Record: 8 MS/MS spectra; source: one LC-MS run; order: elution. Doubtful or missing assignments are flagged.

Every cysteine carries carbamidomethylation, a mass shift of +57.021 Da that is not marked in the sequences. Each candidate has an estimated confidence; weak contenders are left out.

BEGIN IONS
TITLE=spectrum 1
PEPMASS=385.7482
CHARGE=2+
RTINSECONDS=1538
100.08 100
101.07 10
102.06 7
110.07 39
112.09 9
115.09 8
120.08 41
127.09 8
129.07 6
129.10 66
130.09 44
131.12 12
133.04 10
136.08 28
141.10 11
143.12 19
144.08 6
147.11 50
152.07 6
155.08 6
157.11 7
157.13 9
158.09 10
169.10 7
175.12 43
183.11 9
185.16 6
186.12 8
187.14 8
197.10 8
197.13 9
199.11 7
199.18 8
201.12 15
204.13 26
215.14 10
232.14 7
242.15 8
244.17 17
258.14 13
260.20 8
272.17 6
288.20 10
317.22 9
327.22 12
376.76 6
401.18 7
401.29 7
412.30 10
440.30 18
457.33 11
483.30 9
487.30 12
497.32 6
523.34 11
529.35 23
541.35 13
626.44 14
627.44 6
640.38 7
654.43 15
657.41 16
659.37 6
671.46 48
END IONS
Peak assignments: -
Candidate: no confident match

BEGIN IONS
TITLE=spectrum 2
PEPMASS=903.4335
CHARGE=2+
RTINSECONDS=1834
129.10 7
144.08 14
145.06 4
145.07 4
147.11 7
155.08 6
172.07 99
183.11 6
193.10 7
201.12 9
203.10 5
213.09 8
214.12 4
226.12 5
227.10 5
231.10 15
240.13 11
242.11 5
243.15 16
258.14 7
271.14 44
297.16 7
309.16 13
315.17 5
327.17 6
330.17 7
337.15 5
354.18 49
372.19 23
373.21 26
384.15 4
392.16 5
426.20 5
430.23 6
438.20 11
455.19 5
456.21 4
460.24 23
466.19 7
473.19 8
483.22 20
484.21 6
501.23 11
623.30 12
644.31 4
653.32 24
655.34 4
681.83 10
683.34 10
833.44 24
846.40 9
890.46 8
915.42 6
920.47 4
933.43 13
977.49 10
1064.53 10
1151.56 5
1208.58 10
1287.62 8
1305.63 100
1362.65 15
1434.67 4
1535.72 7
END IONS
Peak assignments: -
Candidate: no confident match

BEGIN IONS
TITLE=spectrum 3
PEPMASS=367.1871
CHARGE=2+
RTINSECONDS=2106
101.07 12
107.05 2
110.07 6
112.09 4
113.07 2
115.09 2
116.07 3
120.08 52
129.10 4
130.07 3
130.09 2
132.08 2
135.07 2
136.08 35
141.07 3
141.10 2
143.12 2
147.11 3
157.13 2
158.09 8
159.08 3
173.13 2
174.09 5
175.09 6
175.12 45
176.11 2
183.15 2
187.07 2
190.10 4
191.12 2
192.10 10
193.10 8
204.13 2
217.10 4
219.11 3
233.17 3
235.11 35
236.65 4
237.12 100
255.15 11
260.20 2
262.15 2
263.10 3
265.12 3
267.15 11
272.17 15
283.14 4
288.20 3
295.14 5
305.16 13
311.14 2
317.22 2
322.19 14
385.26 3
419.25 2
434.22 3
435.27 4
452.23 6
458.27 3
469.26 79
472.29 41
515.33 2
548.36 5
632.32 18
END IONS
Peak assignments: -
Candidate: none found

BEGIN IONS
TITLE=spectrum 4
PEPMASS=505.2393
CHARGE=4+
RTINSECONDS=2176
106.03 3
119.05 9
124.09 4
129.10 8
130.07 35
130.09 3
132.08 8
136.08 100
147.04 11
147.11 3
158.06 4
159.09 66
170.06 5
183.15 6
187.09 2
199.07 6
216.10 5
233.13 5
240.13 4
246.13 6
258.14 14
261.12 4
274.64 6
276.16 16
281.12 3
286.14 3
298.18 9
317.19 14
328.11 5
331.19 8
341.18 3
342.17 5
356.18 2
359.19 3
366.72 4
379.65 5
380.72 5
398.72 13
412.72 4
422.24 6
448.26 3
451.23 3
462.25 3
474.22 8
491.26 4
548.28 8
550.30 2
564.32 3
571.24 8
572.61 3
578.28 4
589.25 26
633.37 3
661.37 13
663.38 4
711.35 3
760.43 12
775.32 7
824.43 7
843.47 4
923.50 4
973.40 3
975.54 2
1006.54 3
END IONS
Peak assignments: -
Candidate: unknown

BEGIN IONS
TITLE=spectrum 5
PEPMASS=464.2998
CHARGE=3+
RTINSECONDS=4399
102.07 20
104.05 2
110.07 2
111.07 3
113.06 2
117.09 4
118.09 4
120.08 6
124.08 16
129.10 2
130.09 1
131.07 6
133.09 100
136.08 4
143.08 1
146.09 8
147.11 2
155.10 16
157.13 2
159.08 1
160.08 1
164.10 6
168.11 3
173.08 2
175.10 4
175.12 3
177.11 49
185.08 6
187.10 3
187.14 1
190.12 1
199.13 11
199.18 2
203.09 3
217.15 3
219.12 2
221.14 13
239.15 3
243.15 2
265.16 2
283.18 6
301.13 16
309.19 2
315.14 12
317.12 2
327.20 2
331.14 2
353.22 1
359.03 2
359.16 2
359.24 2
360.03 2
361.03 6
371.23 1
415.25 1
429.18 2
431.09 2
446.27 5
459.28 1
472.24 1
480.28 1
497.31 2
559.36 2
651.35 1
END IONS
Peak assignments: -
Candidate: no reliable match

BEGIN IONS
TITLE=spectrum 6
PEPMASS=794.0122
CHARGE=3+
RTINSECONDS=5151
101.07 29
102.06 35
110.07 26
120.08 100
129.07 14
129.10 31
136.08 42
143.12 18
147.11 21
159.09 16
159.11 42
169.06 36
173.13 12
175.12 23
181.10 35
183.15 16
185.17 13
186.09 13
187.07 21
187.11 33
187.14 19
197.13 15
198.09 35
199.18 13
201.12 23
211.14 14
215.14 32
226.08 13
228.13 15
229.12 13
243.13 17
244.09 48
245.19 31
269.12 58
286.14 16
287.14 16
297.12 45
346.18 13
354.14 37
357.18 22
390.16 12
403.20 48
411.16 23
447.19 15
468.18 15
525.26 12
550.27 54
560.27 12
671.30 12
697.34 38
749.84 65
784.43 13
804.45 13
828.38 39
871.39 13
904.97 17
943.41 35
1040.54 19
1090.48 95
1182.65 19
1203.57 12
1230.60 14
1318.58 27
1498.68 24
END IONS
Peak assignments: -
Candidate: not identified

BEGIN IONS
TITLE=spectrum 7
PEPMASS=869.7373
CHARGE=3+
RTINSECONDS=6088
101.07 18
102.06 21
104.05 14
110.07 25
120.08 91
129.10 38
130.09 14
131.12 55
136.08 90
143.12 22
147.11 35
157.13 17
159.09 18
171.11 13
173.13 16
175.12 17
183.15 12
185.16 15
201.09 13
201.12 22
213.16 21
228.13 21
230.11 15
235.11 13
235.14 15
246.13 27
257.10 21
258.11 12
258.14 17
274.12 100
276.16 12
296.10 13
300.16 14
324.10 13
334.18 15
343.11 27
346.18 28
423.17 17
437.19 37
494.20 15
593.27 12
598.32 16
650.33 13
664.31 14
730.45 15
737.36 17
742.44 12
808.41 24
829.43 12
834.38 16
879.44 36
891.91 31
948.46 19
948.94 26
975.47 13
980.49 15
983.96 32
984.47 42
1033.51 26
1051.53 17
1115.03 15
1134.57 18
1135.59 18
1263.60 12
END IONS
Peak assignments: -
Candidate: unknown

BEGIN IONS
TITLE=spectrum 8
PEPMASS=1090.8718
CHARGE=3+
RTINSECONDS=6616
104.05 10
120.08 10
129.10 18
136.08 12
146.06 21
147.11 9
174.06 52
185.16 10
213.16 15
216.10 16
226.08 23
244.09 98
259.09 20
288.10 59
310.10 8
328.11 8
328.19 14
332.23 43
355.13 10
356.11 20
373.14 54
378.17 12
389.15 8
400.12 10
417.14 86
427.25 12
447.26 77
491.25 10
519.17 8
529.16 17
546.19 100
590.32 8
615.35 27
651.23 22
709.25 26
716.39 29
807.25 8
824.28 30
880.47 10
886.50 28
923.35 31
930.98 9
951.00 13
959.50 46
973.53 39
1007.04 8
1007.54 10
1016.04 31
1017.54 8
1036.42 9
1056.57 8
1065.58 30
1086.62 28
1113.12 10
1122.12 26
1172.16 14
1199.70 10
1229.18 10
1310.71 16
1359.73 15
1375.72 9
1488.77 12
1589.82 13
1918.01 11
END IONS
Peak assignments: -
Candidate: unassigned

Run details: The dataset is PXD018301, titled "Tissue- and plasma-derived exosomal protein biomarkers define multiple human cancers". The study covers Homo sapiens and Mus musculus. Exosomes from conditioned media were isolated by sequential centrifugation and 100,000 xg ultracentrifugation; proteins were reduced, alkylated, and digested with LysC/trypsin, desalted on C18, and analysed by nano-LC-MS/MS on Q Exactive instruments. Conditions of this sample: strain: 4T1 (breast cancer cell line); material: exosomes from cell culture supernatant; extract: sequential ultracentrifugation, tryptic digest. Proteins were subjected to digestion with trypsin. Fragmentation mode: HCD.